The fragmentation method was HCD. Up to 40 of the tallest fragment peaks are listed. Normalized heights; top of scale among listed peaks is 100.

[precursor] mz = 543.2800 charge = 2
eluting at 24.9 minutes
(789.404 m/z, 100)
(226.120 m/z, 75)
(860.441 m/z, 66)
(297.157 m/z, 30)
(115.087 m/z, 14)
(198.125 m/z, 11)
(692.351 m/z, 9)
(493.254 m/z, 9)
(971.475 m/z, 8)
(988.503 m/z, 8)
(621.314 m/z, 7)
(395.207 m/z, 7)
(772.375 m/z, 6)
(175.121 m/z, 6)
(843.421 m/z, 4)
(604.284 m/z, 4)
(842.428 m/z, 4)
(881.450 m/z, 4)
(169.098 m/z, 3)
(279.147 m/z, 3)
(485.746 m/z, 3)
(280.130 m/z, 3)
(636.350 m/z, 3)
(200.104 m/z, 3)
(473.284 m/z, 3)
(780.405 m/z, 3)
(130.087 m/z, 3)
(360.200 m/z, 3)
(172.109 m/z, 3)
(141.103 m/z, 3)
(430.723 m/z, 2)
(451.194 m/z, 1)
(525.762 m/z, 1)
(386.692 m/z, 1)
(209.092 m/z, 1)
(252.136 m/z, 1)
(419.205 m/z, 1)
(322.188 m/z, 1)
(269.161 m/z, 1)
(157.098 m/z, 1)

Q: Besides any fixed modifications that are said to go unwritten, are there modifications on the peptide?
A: No.

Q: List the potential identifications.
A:
- PQAPAQGNFR [0.99]

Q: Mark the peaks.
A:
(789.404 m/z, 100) [y7]
(226.120 m/z, 75) [b2]
(860.441 m/z, 66) [y8]
(297.157 m/z, 30) [b3]
(115.087 m/z, 14) [none]
(198.125 m/z, 11) [a2]
(692.351 m/z, 9) [y6]
(493.254 m/z, 9) [y4]
(971.475 m/z, 8) [y9-17]
(988.503 m/z, 8) [y9]
(621.314 m/z, 7) [y5]
(395.207 m/z, 7) [y7^2]
(772.375 m/z, 6) [y7-17]
(175.121 m/z, 6) [y1]
(843.421 m/z, 4) [y8-17]
(604.284 m/z, 4) [y5-17]
(842.428 m/z, 4) [none]
(881.450 m/z, 4) [none]
(169.098 m/z, 3) [internal-AP]
(279.147 m/z, 3) [b3-18]
(485.746 m/z, 3) [none]
(280.130 m/z, 3) [b3-17]
(636.350 m/z, 3) [none]
(200.104 m/z, 3) [internal-QA]
(473.284 m/z, 3) [none]
(780.405 m/z, 3) [none]
(130.087 m/z, 3) [none]
(360.200 m/z, 3) [none]
(172.109 m/z, 3) [internal-QA-28]
(141.103 m/z, 3) [internal-AP-28]
(430.723 m/z, 2) [y8^2]
(451.194 m/z, 1) [none]
(525.762 m/z, 1) [none]
(386.692 m/z, 1) [y7-17^2]
(209.092 m/z, 1) [b2-17]
(252.136 m/z, 1) [none]
(419.205 m/z, 1) [y3-17]
(322.188 m/z, 1) [y2]
(269.161 m/z, 1) [a3]
(157.098 m/z, 1) [none]

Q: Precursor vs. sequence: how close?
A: By calculation the m/z is 543.2780, which means an error of +3.7 ppm.

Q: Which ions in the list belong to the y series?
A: y1, y2, y4, y5, y6, y7, y8 and y9.

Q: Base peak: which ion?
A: The annotation at m/z 789.404 is y7, which stands for the last 7 residues (PAQGNFR), charge 1+.